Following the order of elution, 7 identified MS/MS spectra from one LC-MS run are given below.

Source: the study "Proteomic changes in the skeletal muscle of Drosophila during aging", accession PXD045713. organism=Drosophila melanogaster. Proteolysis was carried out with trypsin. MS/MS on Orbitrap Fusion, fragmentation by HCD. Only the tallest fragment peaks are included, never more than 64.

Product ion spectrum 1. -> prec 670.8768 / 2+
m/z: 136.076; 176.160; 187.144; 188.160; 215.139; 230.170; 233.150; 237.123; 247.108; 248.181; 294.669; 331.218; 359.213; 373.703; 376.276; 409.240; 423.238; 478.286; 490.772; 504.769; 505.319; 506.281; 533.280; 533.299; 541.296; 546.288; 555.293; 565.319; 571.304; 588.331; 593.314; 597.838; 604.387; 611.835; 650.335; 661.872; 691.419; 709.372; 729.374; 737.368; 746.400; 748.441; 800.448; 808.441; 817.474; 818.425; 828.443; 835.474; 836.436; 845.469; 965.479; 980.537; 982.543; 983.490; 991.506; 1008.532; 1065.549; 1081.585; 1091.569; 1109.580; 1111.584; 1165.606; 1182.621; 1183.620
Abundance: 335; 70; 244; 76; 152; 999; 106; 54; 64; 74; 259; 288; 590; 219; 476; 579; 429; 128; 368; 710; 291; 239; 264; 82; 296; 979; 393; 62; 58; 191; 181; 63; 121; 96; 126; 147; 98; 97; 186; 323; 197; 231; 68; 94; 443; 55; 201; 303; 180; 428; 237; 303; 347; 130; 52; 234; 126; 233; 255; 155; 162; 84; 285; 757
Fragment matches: 376.276 = y1 +K(+229.16), 505.319 = y2 +E, 604.387 = y3 +V, 691.419 = y4 +S, 748.441 = y5 +G, 835.474 = y6 +S, 982.543 = y7 +F, 359.213 = b1 +(+229.16)-E, 506.281 = b2 +F, 593.314 = b3 +S, 650.335 = b4 +G, 737.368 = b5 +S, 836.436 = b6 +V, 965.479 = b7 +E, 818.425 = b6-H2O, 331.218 = a1, 478.286 = a2, 565.319 = a3, 709.372 = a5, 808.441 = a6, 661.872 = precursor-H2O++, 230.170 = cleaved tag
Best match: (+229.16)-EFSGSVEK(+229.16) - confident
Mods: a TMT 6/10/11-plex tag on the N-terminus and a TMT 6/10/11-plex tag on K8
Mass error: +0.1 ppm
Share of listed intensity explained: 35%
Species: Drosophila melanogaster

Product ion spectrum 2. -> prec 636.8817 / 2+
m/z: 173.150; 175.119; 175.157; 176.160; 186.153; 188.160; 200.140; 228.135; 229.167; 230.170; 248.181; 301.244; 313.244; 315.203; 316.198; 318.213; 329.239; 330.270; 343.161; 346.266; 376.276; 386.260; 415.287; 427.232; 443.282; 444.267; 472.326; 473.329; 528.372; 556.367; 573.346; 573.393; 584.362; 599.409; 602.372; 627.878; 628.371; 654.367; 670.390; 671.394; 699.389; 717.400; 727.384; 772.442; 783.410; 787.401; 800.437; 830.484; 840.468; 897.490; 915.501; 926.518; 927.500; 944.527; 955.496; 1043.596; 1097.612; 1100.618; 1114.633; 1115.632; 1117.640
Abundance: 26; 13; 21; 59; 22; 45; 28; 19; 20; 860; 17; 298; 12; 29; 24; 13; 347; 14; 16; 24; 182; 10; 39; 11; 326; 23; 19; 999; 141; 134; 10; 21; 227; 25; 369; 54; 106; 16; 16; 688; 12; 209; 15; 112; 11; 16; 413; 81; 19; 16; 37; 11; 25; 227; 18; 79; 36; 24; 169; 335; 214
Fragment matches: 376.276 = y1 +K(+229.16), 473.329 = y2 +P, 602.372 = y3 +E, 717.400 = y4 +D, 830.484 = y5 +I, 944.527 = y6 +N, 329.239 = b1 +(+229.16)-V, 443.282 = b2 +N, 556.367 = b3 +I, 671.394 = b4 +D, 800.437 = b5 +E, 897.490 = b6 +P, 584.362 = y3-H2O, 699.389 = y4-H2O, 926.518 = y6-H2O, 927.500 = y6-NH3, 654.367 = b4-NH3, 783.410 = b5-NH3, 301.244 = a1, 415.287 = a2, 528.372 = a3, 772.442 = a5, 627.878 = precursor-H2O++, 628.371 = precursor-NH3++, 200.140 = internal-NI-CO, 228.135 = internal-NI, 343.161 = internal-NID, 230.170 = cleaved tag
Best match: (+229.16)-VNIDEPK(+229.16) - confident
Mods: a TMT 6/10/11-plex tag on the N-terminus and a TMT 6/10/11-plex tag on K7
Mass error: -0.2 ppm
Share of listed intensity explained: 81%
Species: Drosophila melanogaster

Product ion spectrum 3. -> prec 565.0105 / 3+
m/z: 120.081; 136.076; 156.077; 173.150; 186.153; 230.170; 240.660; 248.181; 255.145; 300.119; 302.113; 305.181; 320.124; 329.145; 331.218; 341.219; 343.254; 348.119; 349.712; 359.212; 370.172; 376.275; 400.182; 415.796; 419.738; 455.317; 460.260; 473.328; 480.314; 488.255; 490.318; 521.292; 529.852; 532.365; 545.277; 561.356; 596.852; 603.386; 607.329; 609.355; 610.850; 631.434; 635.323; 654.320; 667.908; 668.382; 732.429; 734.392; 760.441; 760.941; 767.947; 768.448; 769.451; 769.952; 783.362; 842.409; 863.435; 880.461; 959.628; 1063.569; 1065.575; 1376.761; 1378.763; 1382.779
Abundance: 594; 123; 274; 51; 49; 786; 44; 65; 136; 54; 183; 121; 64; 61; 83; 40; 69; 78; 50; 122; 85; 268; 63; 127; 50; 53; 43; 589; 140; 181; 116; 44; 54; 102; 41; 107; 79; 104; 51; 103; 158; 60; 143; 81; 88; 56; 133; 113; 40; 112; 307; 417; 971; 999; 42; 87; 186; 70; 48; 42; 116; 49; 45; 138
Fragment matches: 376.275 = y1 +K(+229.16), 473.328 = y2 +P, 415.796 = y3++ +K(+229.16), 959.628 = y4 +E, 480.314 = y4++, 529.852 = y5++ +V, 603.386 = y6++ +F, 667.908 = y7++ +E, 359.212 = b1 +(+229.16)-E, 488.255 = b2 +E, 635.323 = b3 +F, 734.392 = b4 +V, 863.435 = b5 +E, 610.850 = b6++ +K(+229.16), 455.317 = y2-H2O, 331.218 = a1, 460.260 = a2, 607.329 = a3, 120.081 = F immonium, 230.170 = cleaved tag
Best match: (+229.16)-EEFVEK(+229.16)PK(+229.16) - confident
Mods: a TMT 6/10/11-plex tag on the N-terminus, a TMT 6/10/11-plex tag on K6 and a TMT 6/10/11-plex tag on K8
Mass error: +1.8 ppm
Share of listed intensity explained: 40%
Species: Drosophila melanogaster

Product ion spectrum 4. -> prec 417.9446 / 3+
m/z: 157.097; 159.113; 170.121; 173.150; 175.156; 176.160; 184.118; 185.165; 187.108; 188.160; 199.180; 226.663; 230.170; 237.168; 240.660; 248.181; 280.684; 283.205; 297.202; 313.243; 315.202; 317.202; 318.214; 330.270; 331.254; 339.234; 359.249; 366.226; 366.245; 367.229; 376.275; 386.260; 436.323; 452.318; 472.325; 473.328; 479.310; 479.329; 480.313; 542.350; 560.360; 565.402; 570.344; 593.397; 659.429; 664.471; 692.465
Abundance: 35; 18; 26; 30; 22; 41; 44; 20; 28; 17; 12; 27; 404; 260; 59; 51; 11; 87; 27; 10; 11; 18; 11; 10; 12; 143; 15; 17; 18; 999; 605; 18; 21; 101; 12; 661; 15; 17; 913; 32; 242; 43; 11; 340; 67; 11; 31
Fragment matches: 376.275 = y1 +K(+229.16), 473.328 = y2 +P, 237.168 = y2++, 560.360 = y3 +S, 280.684 = y3++, 659.429 = y4 +V, 367.229 = b1 +(+229.16)-H, 184.118 = b1++, 480.313 = b2 +L, 240.660 = b2++, 593.397 = b3 +L, 297.202 = b3++, 692.465 = b4 +V, 359.249 = y1-NH3, 542.350 = y3-H2O, 339.234 = a1, 452.318 = a2, 565.402 = a3, 664.471 = a4, 159.113 = internal-VS-CO, 187.108 = internal-VS, 230.170 = cleaved tag
Best match: (+229.16)-HLLVSPK(+229.16) - confident
Mods: a TMT 6/10/11-plex tag on the N-terminus and a TMT 6/10/11-plex tag on K7
Mass error: +0.3 ppm
Share of listed intensity explained: 90%
Species: Drosophila melanogaster

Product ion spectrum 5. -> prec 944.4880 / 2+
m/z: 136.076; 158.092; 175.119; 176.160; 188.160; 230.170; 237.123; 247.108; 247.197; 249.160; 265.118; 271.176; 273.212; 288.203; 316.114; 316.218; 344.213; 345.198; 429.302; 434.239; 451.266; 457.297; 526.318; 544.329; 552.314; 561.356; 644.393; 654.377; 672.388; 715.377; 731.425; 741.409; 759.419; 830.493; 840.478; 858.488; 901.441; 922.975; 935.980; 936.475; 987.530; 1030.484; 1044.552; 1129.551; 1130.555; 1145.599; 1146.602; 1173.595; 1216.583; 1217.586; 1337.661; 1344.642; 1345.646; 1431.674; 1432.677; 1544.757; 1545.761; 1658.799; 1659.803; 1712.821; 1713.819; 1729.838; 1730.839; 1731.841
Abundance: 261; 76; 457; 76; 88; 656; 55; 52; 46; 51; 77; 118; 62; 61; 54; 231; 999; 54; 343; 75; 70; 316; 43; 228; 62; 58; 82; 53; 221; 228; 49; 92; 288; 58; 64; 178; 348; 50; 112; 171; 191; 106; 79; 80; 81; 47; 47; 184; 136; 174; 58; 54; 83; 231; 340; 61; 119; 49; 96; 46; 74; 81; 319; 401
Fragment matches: 175.119 = y1 +R, 288.203 = y2 +L, 451.266 = y3 +Y, 552.314 = y4 +T, 715.377 = y5 +Y, 901.441 = y7 +GE, 1030.484 = y8 +E, 1129.551 = y9 +V, 1216.583 = y10 +S, 1344.642 = y11 +Q, 1431.674 = y12 +S, 1544.757 = y13 +I, 344.213 = b1 +(+229.16)-N, 457.297 = b2 +I, 544.329 = b3 +S, 672.388 = b4 +Q, 759.419 = b5 +S, 858.488 = b6 +V, 987.530 = b7 +E, 1044.552 = b8 +G, 1173.595 = b9 +E, 158.092 = y1-NH3, 271.176 = y2-NH3, 434.239 = y3-NH3, 526.318 = b3-H2O, 654.377 = b4-H2O, 741.409 = b5-H2O, 840.478 = b6-H2O, 316.218 = a1, 429.302 = a2, 644.393 = a4, 731.425 = a5, 830.493 = a6, 1145.599 = a9, 935.980 = precursor-NH3++, 237.123 = internal-YT-CO, 247.108 = internal-YT-H2O, 265.118 = internal-YT, 316.114 = internal-EGE, 136.076 = Y immonium, 230.170 = cleaved tag, 936.475 = precursor-NH3++ M+1, 1130.555 = y9 M+1, 1146.602 = a9 M+1, 1217.586 = y10 M+1, 1345.646 = y11 M+1, 1432.677 = y12 M+1
Best match: (+229.16)-NISQSVEGEYTYLR - confident
Mods: a TMT 6/10/11-plex tag on the N-terminus
Mass error: +2.0 ppm
Share of listed intensity explained: 82%
Species: Drosophila melanogaster

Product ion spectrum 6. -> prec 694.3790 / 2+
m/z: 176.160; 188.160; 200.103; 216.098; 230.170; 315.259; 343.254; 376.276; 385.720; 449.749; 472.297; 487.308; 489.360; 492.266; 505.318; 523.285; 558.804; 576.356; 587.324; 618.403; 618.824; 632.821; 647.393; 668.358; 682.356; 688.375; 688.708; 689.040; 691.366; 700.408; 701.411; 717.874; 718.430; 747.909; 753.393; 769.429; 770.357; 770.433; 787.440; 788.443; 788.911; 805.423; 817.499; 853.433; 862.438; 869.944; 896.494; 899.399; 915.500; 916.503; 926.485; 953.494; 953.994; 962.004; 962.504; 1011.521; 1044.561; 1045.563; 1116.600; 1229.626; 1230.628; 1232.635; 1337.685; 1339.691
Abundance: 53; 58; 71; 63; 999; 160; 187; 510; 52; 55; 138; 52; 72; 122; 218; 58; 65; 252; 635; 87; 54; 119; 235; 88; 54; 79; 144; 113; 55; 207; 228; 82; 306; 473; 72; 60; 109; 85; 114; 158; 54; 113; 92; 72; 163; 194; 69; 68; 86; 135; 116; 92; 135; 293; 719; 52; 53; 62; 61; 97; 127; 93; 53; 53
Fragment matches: 376.276 = y1 +K(+229.16), 489.360 = y2 +L, 618.403 = y3 +E, 896.494 = y5 +YD, 1011.521 = y6 +D, 492.266 = b2 +(+229.16)-FD, 770.357 = b4 +YD, 899.399 = b5 +E, 230.170 = cleaved tag
Best match: (+229.16)-FDYDELK(+229.16) - probable
Mods: a TMT 6/10/11-plex tag on the N-terminus and a TMT 6/10/11-plex tag on K7
Mass error: -0.2 ppm
Share of listed intensity explained: 21%

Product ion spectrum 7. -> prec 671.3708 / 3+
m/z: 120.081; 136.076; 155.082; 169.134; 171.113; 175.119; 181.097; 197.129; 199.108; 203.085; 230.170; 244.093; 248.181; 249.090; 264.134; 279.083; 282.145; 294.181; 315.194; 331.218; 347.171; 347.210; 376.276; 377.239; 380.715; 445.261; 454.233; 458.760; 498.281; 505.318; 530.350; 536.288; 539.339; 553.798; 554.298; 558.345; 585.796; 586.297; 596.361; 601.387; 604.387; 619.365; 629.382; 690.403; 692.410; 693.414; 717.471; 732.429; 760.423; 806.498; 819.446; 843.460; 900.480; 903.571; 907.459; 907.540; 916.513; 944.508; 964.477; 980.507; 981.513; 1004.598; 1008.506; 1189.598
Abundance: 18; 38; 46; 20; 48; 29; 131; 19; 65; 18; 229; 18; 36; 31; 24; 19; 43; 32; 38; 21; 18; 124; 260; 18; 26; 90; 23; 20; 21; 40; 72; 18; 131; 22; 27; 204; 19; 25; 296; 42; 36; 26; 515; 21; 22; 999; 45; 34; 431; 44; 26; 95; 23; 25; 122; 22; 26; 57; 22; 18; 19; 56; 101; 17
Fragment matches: 376.276 = y1 +K(+229.16), 539.339 = y2 +Y, 596.361 = y3 +G, 693.414 = y4 +P, 347.210 = y4++, 806.498 = y5 +L, 907.540 = y6 +T, 1004.598 = y7 +P, 331.218 = b1 +(+229.16)-T, 445.261 = b2 +N, 558.345 = b3 +L, 629.382 = b4 +A, 760.423 = b5 +M, 907.459 = b6 +M(+15.99), 1008.506 = b7 +T, 843.460 = b6-CH4SO, 944.508 = b7-CH4SO, 530.350 = a3, 601.387 = a4, 732.429 = a5, 980.507 = a7, 155.082 = internal-PG, 171.113 = internal-TP-CO, 181.097 = internal-TP-H2O, 199.108 = internal-TP, 203.085 = internal-AM, 249.090 = internal-M(+15.99)T, 279.083 = internal-MM(+15.99), 136.076 = Y immonium, 230.170 = cleaved tag, 981.513 = a7 M+1
Best match: (+229.16)-TNLAMM(+15.99)TPTLPGYK(+229.16) - confident
Mods: a TMT 6/10/11-plex tag on the N-terminus, oxidation on M6 and a TMT 6/10/11-plex tag on K14
Mass error: +0.9 ppm
Share of listed intensity explained: 84%
Species: Drosophila melanogaster